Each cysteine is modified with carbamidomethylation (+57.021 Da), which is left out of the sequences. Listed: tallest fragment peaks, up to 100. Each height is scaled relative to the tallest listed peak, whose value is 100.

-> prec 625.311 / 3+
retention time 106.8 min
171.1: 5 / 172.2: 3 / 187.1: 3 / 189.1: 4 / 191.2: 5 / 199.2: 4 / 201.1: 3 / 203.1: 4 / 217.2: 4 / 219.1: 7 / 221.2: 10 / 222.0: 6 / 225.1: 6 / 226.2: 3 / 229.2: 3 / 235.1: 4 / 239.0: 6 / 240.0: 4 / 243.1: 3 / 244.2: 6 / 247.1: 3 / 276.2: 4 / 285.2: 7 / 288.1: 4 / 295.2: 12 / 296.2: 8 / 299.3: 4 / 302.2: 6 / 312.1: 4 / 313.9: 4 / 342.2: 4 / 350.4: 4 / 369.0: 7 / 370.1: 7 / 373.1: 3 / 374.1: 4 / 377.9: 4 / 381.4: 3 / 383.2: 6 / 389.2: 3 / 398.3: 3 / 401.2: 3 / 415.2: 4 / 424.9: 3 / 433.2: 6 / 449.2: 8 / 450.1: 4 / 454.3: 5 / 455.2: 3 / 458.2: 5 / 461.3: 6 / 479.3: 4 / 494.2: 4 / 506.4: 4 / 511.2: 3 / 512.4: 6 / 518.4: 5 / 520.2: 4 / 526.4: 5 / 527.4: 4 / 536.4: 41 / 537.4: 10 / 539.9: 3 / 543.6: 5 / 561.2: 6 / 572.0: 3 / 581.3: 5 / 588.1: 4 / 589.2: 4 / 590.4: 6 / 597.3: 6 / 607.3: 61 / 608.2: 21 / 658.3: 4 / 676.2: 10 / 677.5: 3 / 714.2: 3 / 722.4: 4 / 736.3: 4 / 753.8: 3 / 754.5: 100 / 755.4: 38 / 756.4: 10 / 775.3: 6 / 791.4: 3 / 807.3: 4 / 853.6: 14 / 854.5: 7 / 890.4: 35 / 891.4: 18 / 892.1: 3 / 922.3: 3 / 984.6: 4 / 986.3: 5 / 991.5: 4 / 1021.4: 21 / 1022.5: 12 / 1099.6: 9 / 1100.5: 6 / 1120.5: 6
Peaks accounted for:
y1	189.1
y2	302.2
y3	449.2
y4	536.4
y5	607.3
y6	754.5
y7	853.6
y8	984.6
y9	1099.6
b4	433.2
b5	561.2
b6	676.2
b7	775.3
b8	890.4
b9	1021.4
b10	1120.5
y4-H2O	518.4
b2-H2O	187.1
b4-H2O	415.2
b6-H2O	658.3
a3	276.2
y4 13C	537.4
y5 13C	608.2
y6 13C	755.4
y7 13C	854.5
b8 13C	891.4
b9 13C	1022.5
y9 13C	1100.5
Possible sequences:
1. FGVEQDVDMVFASFIR(me)	good, 90%
PTMs: methylation on R16; Formula: C86H128N20O25S; Matched intensity: 59%; Bonds covered: 12 of 15; Protein's organism: Homo sapiens; Observed mass: 1872.911 Da

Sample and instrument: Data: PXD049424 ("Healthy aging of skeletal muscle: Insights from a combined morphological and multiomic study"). The sample derives from Homo sapiens. Sample conditions: material: skeletal muscle biopsy; clinical group: healthy (no neuromuscular disorder); extract: whole tissue protein lysate, tryptic digest. The enzyme used for digestion was trypsin. MS/MS on Orbitrap Fusion Lumos, fragmentation by HCD. Fragment masses are of low resolution, good to about 0.5 m/z.